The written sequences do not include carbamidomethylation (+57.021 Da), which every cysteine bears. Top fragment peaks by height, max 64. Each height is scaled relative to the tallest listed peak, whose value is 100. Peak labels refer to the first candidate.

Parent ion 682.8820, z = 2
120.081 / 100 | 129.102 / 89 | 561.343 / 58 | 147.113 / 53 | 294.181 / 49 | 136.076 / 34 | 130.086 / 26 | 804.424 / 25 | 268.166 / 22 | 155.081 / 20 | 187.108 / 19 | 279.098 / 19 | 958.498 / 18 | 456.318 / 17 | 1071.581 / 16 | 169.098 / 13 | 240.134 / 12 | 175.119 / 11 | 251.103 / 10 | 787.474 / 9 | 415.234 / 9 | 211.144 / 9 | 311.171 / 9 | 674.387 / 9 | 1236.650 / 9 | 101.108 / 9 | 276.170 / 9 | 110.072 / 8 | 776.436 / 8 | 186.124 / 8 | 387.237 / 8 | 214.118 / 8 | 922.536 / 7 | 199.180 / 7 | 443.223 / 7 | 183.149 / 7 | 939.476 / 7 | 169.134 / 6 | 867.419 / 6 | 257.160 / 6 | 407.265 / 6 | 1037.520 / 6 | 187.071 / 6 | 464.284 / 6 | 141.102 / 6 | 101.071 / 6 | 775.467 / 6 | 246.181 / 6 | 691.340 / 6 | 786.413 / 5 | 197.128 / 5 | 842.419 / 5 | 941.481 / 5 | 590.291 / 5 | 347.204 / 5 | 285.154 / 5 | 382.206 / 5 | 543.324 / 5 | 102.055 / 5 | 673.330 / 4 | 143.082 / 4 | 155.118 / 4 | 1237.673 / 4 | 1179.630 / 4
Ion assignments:
ion	m/z
y1	147.113
y2	294.181
y3	407.265
y4	464.284
y5	561.343
y7	775.467
y8	922.536
y11	1179.630
y12	1236.650
b2	186.124
b3	257.160
b5	443.223
b6	590.291
b7	691.340
b8	804.424
b10	958.498
b11	1071.581
y1-18	129.102
y1-17	130.086
y2-18	276.170
b2-17	169.098
b3-17	240.134
b7-18	673.330
b8-18	786.413
b10-17	941.481
a1	101.108
internal PG	155.081
internal LP-28	183.149
internal GE	187.071
internal LP	211.144
internal LPG	268.166
internal PGLF	415.234
imm. E	102.055
imm. F	120.081
Interpretation: KGAGEFTLPGLFK
Chance of being right: 0.99
PTMs: none
Elemental formula: C65H101N15O17
Calculated monoisotopic mass: 1363.7500 Da
Mass error: -0.4 ppm
Matched intensity: 71%
Organism: Bordetella bronchiseptica
Order taken from the database: G4-E5

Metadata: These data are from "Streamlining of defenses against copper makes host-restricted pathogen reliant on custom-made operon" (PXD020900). In terms of species, the sample is from Bordetella bronchiseptica. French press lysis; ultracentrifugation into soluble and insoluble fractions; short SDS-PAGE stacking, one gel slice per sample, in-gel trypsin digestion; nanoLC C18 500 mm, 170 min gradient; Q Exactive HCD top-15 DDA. Experimental condition: material: cells; medium: Stainer-Scholte medium. Digest: trypsin. Instrument used: Q Exactive.